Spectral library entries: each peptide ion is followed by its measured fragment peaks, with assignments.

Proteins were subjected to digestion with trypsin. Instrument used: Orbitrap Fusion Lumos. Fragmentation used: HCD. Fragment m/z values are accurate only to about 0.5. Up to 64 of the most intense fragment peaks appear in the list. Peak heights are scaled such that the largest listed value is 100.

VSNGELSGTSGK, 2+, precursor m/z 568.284
(159.07;29)[a2] (172.10;8) (187.12;29)[b2] (202.08;7) (204.12;8)[y2] (259.15;5) (283.17;7)[b3-18] (291.15;24)[y3] (301.13;18)[b3] (308.07;6)
(309.04;5) (343.21;9) (353.11;7) (371.13;16) (392.24;10)[y4] (393.17;7) (394.27;10) (419.28;5) (424.25;6) (449.25;37)[y5]
(452.23;7) (457.89;14) (466.20;6) (466.82;6) (470.37;8) (484.23;6) (501.34;7) (510.04;15) (518.38;11) (536.29;100)[y6]
(537.22;21)[y6 M+1] (550.40;15) (551.23;6) (559.54;12)[precursor-18^2] (560.31;5) (606.92;12) (631.35;6)[y7-18] (649.39;88)[y7] (650.36;23)[y7 M+1] (663.97;9)
(729.58;7) (760.40;8)[y8-18] (766.44;12) (778.44;29)[y8] (779.45;12)[y8 M+1] (835.45;91)[y9] (836.47;33)[y9 M+1] (845.49;9)[b9] (914.53;10)[b10-18] (915.45;7)
(932.48;20)[b10] (933.51;9)[b10 M+1] (949.55;88)[y10] (950.54;38)[y10 M+1] (1001.52;12) (1002.55;6) (1018.56;17)[y11-18] (1019.54;33)[y11-17] (1020.52;17)[y11-17 M+1] (1036.55;85)[y11]
(1037.48;49)[y11 M+1] (1046.50;7) (1047.59;12) (1048.51;6)
P(correct): 99%

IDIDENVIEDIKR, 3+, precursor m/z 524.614
(175.15;9)[y1] (183.18;11) (201.15;45)[a2] (229.14;37)[b2] (244.15;6) (245.15;12) (303.23;7)[y2] (340.23;7) (341.24;6) (344.16;11)
(358.22;5) (359.17;20) (387.29;6)[y6^2] (411.23;7) (416.34;15)[y3] (425.16;6) (430.16;8) (436.64;6)[y7^2] (458.23;14) (459.27;7)
(472.24;6) (473.18;10) (491.43;7) (493.71;8)[y8^2] (494.39;5) (498.37;9) (507.30;7) (516.36;7) (531.35;17)[y4] (532.36;7)[y4 M+1]
(543.32;6) (549.57;10)[y9-18^2] (558.48;23)[y9^2] (559.40;5) (571.33;9) (587.30;8) (607.47;8) (616.06;50)[y10^2] (616.99;10) (642.37;6)[y5-18]
(660.43;58)[y5] (661.41;23)[y5 M+1] (663.90;7) (669.34;6) (672.60;54)[y11^2] (673.47;8) (686.35;11) (721.13;11)[y12-18^2] (730.13;63)[y12^2] (731.00;16)
(773.51;100)[y6] (774.49;37)[y6 M+1] (775.45;9) (799.49;7)[b7] (872.54;21)[y7] (873.61;10)[y7 M+1] (934.49;6) (986.57;19)[y8] (987.58;15)[y8 M+1] (1115.69;12)[y9]
(1116.62;8)[y9 M+1] (1213.66;6)[y10-17] (1230.66;20)[y10] (1231.64;13)[y10 M+1]
P(correct): 99%

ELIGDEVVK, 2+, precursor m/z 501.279
(173.07;2) (197.15;13) (199.19;3) (204.19;3) (206.09;3) (215.18;34)[a2] (216.19;3) (225.12;6)[b2-18] (229.18;2) (243.19;13)[b2]
(246.21;10)[y2] (247.14;2) (251.23;10) (252.26;2) (286.22;3) (302.12;6) (310.29;4) (317.24;2) (338.23;3)[b3-18] (344.19;2)
(345.27;4)[y3] (352.49;3) (355.20;2) (361.29;2) (373.20;3) (380.48;11)[y7^2] (389.20;2) (393.27;5) (401.21;13) (402.20;2)
(415.40;4) (472.31;2) (474.34;10)[y4] (475.36;3)[y4 M+1] (483.35;2) (486.30;2) (492.59;2) (493.43;2) (510.35;2)[b5-18] (514.30;5)
(589.40;8)[y5] (590.38;3)[y5 M+1] (594.38;7) (595.40;4) (613.39;3) (623.06;4) (639.38;2)[b6-18] (646.41;100)[y6] (647.37;34)[y6 M+1] (704.44;2)
(705.42;7) (706.42;3) (722.43;5) (723.40;3) (733.41;2) (759.48;48)[y7] (760.47;22)[y7 M+1] (785.52;3) (803.56;2) (846.54;2)
(869.52;4) (870.49;2) (872.52;3)[y8] (874.54;3)
P(correct): 99%

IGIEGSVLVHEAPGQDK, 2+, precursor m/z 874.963
(158.03;16) (171.12;9)[b2] (186.13;15) (248.22;13) (262.15;13)[y2] (274.18;9) (284.22;10)[b3] (300.15;10) (333.22;23) (355.18;11)
(357.18;10) (373.25;10)[y3-17] (398.15;13) (413.21;10)[b4] (447.21;10)[y4] (525.32;13) (526.30;13)[y5-18] (527.35;9) (534.28;12) (544.35;100)[y5]
(545.29;21)[y5 M+1] (597.40;10) (615.35;57)[y6] (616.42;14)[y6 M+1] (628.42;11)[a7] (638.42;17)[b7-18] (656.45;10)[b7] (663.39;9) (669.13;19)[y13^2] (724.65;14)
(733.61;26)[y14^2] (744.41;34)[y7] (778.39;16) (790.10;15)[y15^2] (818.71;18)[y16^2] (856.75;10) (857.56;9) (866.40;17) (881.47;79)[y8] (882.47;24)[y8 M+1]
(909.48;13) (922.55;9) (980.56;41)[y9] (981.45;18)[y9 M+1] (1005.64;13)[b10] (1010.47;14) (1093.58;58)[y10] (1094.62;24)[y10 M+1] (1107.51;11) (1124.48;17)
(1125.46;10) (1134.67;21)[b11] (1192.68;19)[y11] (1205.68;39)[b12] (1206.66;19)[b12 M+1] (1271.51;12) (1279.67;17)[y12] (1319.82;8) (1336.78;40)[y13] (1337.80;20)[y13 M+1]
(1415.61;23) (1416.63;18) (1465.75;22)[y14] (1466.81;10)[y14 M+1]
P(correct): 99%